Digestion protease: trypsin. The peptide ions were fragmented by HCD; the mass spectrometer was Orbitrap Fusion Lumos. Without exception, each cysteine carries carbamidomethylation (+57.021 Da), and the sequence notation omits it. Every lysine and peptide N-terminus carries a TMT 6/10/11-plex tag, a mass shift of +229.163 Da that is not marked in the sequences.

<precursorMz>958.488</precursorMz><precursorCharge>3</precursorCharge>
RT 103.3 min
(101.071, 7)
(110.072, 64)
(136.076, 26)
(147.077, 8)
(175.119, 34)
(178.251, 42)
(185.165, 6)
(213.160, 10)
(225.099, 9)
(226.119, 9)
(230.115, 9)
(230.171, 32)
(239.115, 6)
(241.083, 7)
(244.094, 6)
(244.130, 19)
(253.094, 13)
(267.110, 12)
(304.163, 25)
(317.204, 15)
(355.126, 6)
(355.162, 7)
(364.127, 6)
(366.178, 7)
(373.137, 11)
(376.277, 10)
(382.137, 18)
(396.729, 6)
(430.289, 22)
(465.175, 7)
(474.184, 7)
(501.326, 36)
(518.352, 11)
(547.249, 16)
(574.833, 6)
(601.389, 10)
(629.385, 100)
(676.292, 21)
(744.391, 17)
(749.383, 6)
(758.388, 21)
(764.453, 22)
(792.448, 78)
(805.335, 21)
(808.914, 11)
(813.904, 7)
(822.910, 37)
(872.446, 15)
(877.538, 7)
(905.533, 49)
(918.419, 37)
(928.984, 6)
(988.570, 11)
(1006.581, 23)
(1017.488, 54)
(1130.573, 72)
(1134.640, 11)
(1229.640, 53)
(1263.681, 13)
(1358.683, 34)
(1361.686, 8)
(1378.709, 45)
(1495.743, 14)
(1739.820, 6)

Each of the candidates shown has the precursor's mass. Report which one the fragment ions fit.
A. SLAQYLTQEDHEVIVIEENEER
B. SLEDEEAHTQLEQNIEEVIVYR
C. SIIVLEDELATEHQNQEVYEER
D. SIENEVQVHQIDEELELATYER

SLAQYLTQEDHEVIVIEENEER, listed as A. Matched b and y ions: 26 for A, 4 for B, 4 for C and 4 for D.

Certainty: 99%
Peak identities:
175.12  y1
304.16  y2
547.25  y4
676.29  y5
805.34  y6
918.42  y7
1017.49  y8
1130.57  y9
1229.64  y10
1358.68  y11
1495.74  y12
1739.82  y14
317.20  b1
430.29  b2
501.33  b3
629.39  b4
792.45  b5
905.53  b6
1006.58  b7
1134.64  b8
1263.68  b9
1378.71  b10
758.39  b11(2+)
822.91  b12(2+)
872.45  b13(2+)
928.98  b14(2+)
988.57  b7-H2O
1361.69  b10-NH3
749.38  b11-H2O(2+)
813.90  b12-H2O(2+)
601.39  a4
764.45  a5
877.54  a6
185.17  int VI-CO
213.16  int VI
225.10  int DH-CO
230.12  int TQ
239.12  int HE-CO
244.09  int EN
253.09  int DH
267.11  int HE
355.13  int QED-H2O
364.13  int EDH-H2O
366.18  int HEV
373.14  int QED
382.14  int EDH
474.18  int TQED
101.07  immonium Q
110.07  immonium H
136.08  immonium Y
230.17  intact tag